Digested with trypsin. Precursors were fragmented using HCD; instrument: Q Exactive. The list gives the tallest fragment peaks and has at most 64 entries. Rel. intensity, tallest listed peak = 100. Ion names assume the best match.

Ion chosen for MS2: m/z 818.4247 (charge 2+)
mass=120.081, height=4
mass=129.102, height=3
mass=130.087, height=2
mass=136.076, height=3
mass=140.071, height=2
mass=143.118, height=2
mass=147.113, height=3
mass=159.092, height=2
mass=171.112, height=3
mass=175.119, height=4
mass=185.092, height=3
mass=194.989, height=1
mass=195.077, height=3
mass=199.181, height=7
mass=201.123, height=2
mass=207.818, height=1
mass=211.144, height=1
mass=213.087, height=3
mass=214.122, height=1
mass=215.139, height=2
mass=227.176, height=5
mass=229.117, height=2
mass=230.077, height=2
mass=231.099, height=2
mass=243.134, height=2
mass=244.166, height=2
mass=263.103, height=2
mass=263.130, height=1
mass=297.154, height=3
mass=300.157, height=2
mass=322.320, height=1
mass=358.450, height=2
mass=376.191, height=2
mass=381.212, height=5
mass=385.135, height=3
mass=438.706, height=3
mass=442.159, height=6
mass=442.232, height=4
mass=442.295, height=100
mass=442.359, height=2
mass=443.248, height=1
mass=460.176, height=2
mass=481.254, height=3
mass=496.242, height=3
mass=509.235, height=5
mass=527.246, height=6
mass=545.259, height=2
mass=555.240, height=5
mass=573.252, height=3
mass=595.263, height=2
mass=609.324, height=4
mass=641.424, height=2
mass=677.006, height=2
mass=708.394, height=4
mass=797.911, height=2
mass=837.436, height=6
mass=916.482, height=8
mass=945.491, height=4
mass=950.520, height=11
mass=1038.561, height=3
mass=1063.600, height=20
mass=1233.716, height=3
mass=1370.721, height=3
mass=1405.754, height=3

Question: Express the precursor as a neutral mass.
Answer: The neutral mass is 1634.835 Da, from (m/z − 1.00728) × 2.

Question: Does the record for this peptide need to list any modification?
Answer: No, there is none to report.

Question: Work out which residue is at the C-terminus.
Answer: K (lysine).

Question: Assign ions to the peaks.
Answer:
* 147.113 = y1 +K
* 381.212 = y3 +AY
* 496.242 = y4 +D
* 609.324 = y5 +L
* 708.394 = y6 +V
* 837.436 = y7 +E
* 950.520 = y8 +L
* 1063.600 = y9 +I
* 1233.716 = y11 +GI
* 1405.754 = y13 +GD
* 231.099 = b2 +ET
* 460.176 = b5 +GDG
* 573.252 = b6 +I
* 129.102 = y1-18
* 130.087 = y1-17
* 213.087 = b2-18
* 385.135 = b4-18
* 442.159 = b5-18
* 555.240 = b6-18
* 545.259 = a6
* 230.077 = internal-GDG
* 300.157 = internal-LDA
* 136.076 = Y immonium

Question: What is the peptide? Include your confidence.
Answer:
* ETGDGIILEVLDAYK, probability 0.99

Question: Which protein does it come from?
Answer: Protein piccolo (Pclo, Q9QYX7), residues 2240 to 2254.

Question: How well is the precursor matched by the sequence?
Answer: Error in ppm: -3.3 (calculated m/z 818.4274).